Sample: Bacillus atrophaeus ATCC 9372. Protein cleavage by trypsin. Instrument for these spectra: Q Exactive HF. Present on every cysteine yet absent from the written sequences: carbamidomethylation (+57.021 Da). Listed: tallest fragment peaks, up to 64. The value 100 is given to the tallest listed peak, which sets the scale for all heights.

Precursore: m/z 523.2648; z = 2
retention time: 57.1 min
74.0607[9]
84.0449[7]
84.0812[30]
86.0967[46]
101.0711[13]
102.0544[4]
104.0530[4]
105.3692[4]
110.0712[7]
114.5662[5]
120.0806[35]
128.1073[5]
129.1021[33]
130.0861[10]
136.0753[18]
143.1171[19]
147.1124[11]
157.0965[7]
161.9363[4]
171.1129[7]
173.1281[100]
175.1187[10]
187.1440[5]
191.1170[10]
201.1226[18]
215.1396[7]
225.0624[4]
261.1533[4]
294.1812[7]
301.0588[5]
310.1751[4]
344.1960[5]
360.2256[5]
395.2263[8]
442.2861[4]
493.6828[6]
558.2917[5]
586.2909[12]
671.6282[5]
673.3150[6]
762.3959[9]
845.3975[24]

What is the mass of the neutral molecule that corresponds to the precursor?
Neutral mass = 2 × (m/z − 1.00728) = 1044.515 Da.

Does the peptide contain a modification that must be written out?
The answer is no.

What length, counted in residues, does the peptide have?
Length: 9 residues.

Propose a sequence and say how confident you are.
TVTADYTFK
ID confidence: 0.99

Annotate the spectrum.
147.1124: y1, 294.1812: y2, 395.2263: y3, 558.2917: y4, 673.3150: y5, 845.3975: y7, 201.1226: b2, 129.1021: y1-18, 130.0861: y1-17, 74.0607: a1, 173.1281: a2, 84.0812: imm(K-17), 120.0806: imm(F), 136.0753: imm(Y)